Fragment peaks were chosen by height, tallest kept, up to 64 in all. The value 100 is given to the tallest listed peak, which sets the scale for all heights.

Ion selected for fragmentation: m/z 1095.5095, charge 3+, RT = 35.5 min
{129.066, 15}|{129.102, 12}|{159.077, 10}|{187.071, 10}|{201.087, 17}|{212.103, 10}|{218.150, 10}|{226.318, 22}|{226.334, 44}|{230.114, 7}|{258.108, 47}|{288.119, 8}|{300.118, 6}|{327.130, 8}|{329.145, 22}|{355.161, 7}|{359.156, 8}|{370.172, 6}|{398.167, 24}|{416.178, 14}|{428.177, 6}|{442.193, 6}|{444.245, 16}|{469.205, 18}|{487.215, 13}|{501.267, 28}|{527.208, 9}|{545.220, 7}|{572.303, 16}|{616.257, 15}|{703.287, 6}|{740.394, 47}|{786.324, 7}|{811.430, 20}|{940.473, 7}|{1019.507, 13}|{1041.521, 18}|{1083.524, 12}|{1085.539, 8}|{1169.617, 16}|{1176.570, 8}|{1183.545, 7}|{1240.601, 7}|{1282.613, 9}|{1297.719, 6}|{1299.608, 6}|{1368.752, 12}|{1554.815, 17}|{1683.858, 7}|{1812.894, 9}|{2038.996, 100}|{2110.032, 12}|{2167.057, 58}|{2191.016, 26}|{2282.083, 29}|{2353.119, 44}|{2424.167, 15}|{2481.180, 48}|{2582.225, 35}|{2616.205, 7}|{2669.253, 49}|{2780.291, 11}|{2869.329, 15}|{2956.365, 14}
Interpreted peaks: 218.15 y2 | 444.25 y4 | 501.27 y5 | 572.30 y6 | 740.39 y8 | 811.43 y9 | 940.47 y10 | 1041.52 y11 | 1169.62 y12 | 1297.72 y13 | 1368.75 y14 | 1554.82 y16 | 1683.86 y17 | 1812.89 y18 | 1019.51 y20++ | 1176.57 y24++ | 1240.60 y26++ | 129.07 b2 | 258.11 b3 | 329.15 b4 | 416.18 b5 | 487.22 b6 | 616.26 b7 | 703.29 b8 | 129.10 y1-H2O | 1282.61 y27-NH3++ | 2780.29 y29-NH3 | 398.17 b5-H2O | 469.21 b6-H2O | 786.32 b9-H2O | 230.11 a3 | 159.08 internal-AS | 187.07 internal-GE | 201.09 internal-EA | 288.12 internal-EAS | 355.16 internal-PQE | 359.16 internal-EASA
Interpretation: AGEASAESTGAADGAPQEEGEAKKTEAPAAGPEAK isolated at M+1
Chance of being right: 90%
Elemental formula: C134H215N39O57
Monoisotopic mass: 3282.5124 Da
Share of listed intensity explained: 47%
Precursor neutral mass: 3283.507 Da (M+1 peak)
Residues the ladder does not order: A1-G2, G10-A11, A12-A15, P16-Q17, G20-E21, P28-A29, P32-E33, A34-K35

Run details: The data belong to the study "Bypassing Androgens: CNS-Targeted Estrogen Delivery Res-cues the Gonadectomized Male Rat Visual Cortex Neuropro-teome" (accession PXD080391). Source organism: Rattus norvegicus. The sample: strain: Brown Norway; material: visual cortex. Digestion protease: trypsin. Instrument of acquisition: Orbitrap Exploris 480.